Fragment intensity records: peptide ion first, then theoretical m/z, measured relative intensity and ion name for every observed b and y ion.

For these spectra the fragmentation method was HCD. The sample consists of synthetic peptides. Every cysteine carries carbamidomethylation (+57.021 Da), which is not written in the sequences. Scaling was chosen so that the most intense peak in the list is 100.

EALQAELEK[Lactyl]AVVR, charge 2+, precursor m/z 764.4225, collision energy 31
  175.119 ... 36 y1
  201.087 ... 52 b2
  274.187 ... 17 y2
  314.171 ... 24 b3
  373.256 ... 14 y3
  442.230 ... 12 b4
  443.771 ... 3 y7++
  444.293 ... 17 y4
  578.298 ... 1 b10++
  607.841 ... 2 y10++
  642.309 ... 8 b6
  644.409 ... 30 y5
  755.393 ... 2 b7
  773.452 ... 51 y6
  886.536 ... 60 y7
  1015.578 ... 67 y8
  1086.615 ... 100 y9
  1155.589 ... 2 b10
  1214.674 ... 23 y10
  1327.758 ... 5 y11

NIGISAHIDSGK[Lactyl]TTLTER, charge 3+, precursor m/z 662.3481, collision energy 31
  175.119 ... 17 y1
  228.134 ... 40 b2
  285.156 ... 12 b3
  304.162 ... 5 y2
  310.174 ... 1 y5++
  360.698 ... 1 y6++
  398.240 ... 1 b4
  405.209 ... 17 y3
  485.272 ... 1 b5
  518.293 ... 10 y4
  619.341 ... 17 y5
  693.368 ... 1 b7
  715.368 ... 27 y12++
  720.389 ... 22 y6
  734.376 ... 1 b14++
  750.886 ... 3 y13++
  794.402 ... 19 y14++
  806.452 ... 1 b8
  841.441 ... 1 b16++
  850.944 ... 4 y15++
  879.455 ... 100 y16++
  905.963 ... 1 b17++
  920.505 ... 2 y7
  935.997 ... 1 y17++
  977.526 ... 11 y8
  1008.511 ... 1 b10
  1064.558 ... 22 y9
  1179.585 ... 28 y10
  1265.648 ... 1 b12
  1292.669 ... 19 y11
  1429.728 ... 3 y12
  1500.765 ... 1 y13
  1587.797 ... 1 y14

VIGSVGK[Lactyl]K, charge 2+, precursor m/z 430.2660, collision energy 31
  147.113 ... 9 y1
  213.160 ... 1 b2
  252.163 ... 1 y4++
  270.181 ... 14 b3
  295.679 ... 1 y5++
  347.229 ... 18 y2
  357.213 ... 10 b4
  456.282 ... 4 b5
  503.319 ... 23 y4
  513.303 ... 1 b6
  590.351 ... 100 y5
  647.372 ... 1 y6
  713.419 ... 3 b7
  760.456 ... 1 y7

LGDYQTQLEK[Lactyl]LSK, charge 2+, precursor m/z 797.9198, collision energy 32
  147.113 ... 58 y1
  171.113 ... 16 b2
  234.145 ... 69 y2
  286.140 ... 81 b3
  347.229 ... 19 y3
  449.203 ... 11 b4
  547.345 ... 24 y4
  577.262 ... 24 b5
  655.354 ... 2 y10++
  676.388 ... 41 y5
  724.867 ... 3 b12++
  741.378 ... 2 y12++
  789.472 ... 100 y6
  806.368 ... 6 b7
  917.530 ... 27 y7
  919.452 ... 2 b8
  1018.578 ... 48 y8
  1048.495 ... 6 b9
  1146.636 ... 20 y9
  1248.611 ... 1 b10
  1309.700 ... 3 y10
  1361.695 ... 1 b11
  1424.727 ... 7 y11
  1448.727 ... 1 b12
  1481.748 ... 2 y12

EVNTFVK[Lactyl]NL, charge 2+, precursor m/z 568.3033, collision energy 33
  132.102 ... 27 y1
  229.118 ... 100 b2
  246.145 ... 50 y2
  343.161 ... 14 b3
  444.209 ... 19 b4
  446.261 ... 37 y3
  591.277 ... 28 b5
  690.346 ... 19 b6
  890.462 ... 12 b7

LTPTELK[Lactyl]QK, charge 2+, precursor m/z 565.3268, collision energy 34
  147.113 ... 14 y1
  215.139 ... 37 b2
  275.171 ... 7 y2
  409.735 ... 2 y6++
  413.239 ... 2 b4
  458.261 ... 100 y7++
  475.287 ... 19 y3
  508.785 ... 4 y8++
  588.372 ... 17 y4
  717.414 ... 34 y5
  818.462 ... 58 y6
  915.515 ... 69 y7
  1016.562 ... 3 y8

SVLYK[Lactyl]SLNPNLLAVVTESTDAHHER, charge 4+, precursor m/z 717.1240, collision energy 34
  175.119 ... 60 y1
  187.108 ... 59 b2
  300.192 ... 57 b3
  304.162 ... 19 y2
  433.199 ... 12 y7++
  441.220 ... 41 y3
  476.715 ... 18 y8++
  541.237 ... 10 y9++
  578.279 ... 21 y4
  591.760 ... 58 y10++
  630.322 ... 11 y17+++
  641.295 ... 89 y11++
  649.316 ... 41 y5
  663.371 ... 24 b5
  690.829 ... 44 y12++
  726.347 ... 66 y13++
  764.343 ... 27 y6
  782.889 ... 38 y14++
  865.391 ... 30 y7
  944.979 ... 31 y17++
  952.423 ... 83 y8
  977.530 ... 31 b8
  1081.466 ... 52 y9
  1182.513 ... 100 y10
  1281.582 ... 65 y11
  1380.650 ... 24 y12
  1451.687 ... 27 y13

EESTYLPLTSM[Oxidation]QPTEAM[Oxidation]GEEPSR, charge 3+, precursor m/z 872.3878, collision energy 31
  175.119 ... 36 y1
  259.092 ... 27 b2
  262.151 ... 2 y2
  346.124 ... 15 b3
  359.204 ... 70 y3
  488.246 ... 23 y4
  561.740 ... 1 y10++
  610.267 ... 58 y11++
  617.289 ... 3 y5
  674.310 ... 100 y6
  723.320 ... 20 b6
  791.330 ... 7 y14++
  820.372 ... 2 b7
  821.346 ... 11 y7
  841.853 ... 8 y15++
  892.383 ... 28 y8
  933.456 ... 1 b8
  946.922 ... 59 y17++
  1034.504 ... 6 b9
  1121.536 ... 3 b10
  1122.473 ... 15 y10
  1219.526 ... 81 y11
  1268.572 ... 1 b11
  1347.584 ... 9 y12
  1494.620 ... 1 y13
  1682.700 ... 4 y15

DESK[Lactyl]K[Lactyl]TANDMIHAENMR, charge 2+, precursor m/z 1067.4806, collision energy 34
  175.119 ... 28 y1
  245.077 ... 26 b2
  306.159 ... 9 y2
  332.109 ... 7 b3
  420.202 ... 28 y3
  549.245 ... 34 y4
  620.282 ... 56 y5
  757.341 ... 100 y6
  870.425 ... 35 y7
  1001.466 ... 58 y8
  1116.492 ... 32 y9
  1230.535 ... 55 y10
  1301.573 ... 68 y11
  1402.620 ... 95 y12
  1514.679 ... 10 b12
  1585.716 ... 12 b13
  1602.736 ... 26 y13

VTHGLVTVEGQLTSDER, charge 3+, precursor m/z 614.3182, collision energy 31
  175.119 ... 17 y1
  201.123 ... 86 b2
  304.162 ... 13 y2
  360.680 ... 1 y6++
  419.188 ... 3 y3
  468.761 ... 2 b9++
  506.221 ... 7 y4
  508.288 ... 3 b5
  607.268 ... 28 y5
  607.356 ... 9 b6
  617.799 ... 1 y11++
  708.404 ... 6 b7
  720.352 ... 100 y6
  807.472 ... 1 b8
  848.411 ... 5 y7
  871.439 ... 3 y16++
  905.432 ... 5 y8
  936.515 ... 6 b9
  993.536 ... 1 b10
  1034.475 ... 5 y9
  1335.727 ... 2 b13
  1446.743 ... 1 y13

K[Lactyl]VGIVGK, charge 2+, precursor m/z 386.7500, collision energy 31
  147.113 ... 20 y1
  204.134 ... 62 y2
  237.158 ... 1 y5++
  285.186 ... 3 b5++
  300.192 ... 25 b2
  303.203 ... 43 y3
  357.213 ... 19 b3
  416.287 ... 4 y4
  473.308 ... 100 y5
  569.366 ... 3 b5
  572.377 ... 30 y6
  626.387 ... 1 b6

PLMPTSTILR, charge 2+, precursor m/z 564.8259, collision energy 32
  175.119 ... 15 y1
  211.144 ... 92 b2
  288.203 ... 4 y2
  342.185 ... 7 b3
  345.711 ... 1 y6++
  394.237 ... 14 y7++
  401.287 ... 1 y3
  439.237 ... 2 b4
  459.758 ... 3 y8++
  502.335 ... 1 y4
  589.367 ... 5 y5
  627.317 ... 1 b6
  690.414 ... 8 y6
  787.467 ... 100 y7
  918.508 ... 38 y8
  1031.592 ... 13 y9

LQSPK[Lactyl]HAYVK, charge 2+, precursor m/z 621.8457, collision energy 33
  147.113 ... 28 y1
  242.150 ... 81 b2
  246.181 ... 11 y2
  329.182 ... 24 b3
  409.245 ... 6 y3
  457.758 ... 22 y7++
  480.282 ... 15 y4
  501.274 ... 31 y8++
  565.304 ... 8 y9++
  617.341 ... 33 y5
  817.457 ... 14 y6
  834.447 ... 6 b7
  914.509 ... 64 y7
  997.510 ... 9 b8
  1001.541 ... 100 y8
  1096.579 ... 7 b9

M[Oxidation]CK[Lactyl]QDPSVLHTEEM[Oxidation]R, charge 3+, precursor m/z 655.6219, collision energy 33
  175.119 ... 15 y1
  322.154 ... 15 y2
  341.147 ... 3 y5++
  409.677 ... 23 y6++
  451.197 ... 7 y3
  466.219 ... 10 y7++
  515.753 ... 6 y8++
  517.718 ... 4 b8++
  559.269 ... 6 y9++
  580.240 ... 9 y4
  607.795 ... 100 y10++
  665.309 ... 23 y11++
  681.287 ... 43 y5
  729.338 ... 11 y12++
  757.834 ... 11 b12++
  818.346 ... 44 y6
  829.396 ... 16 y13++
  931.430 ... 28 y7
  1030.499 ... 7 y8
  1117.531 ... 4 y9
  1214.583 ... 17 y10
  1329.610 ... 4 y11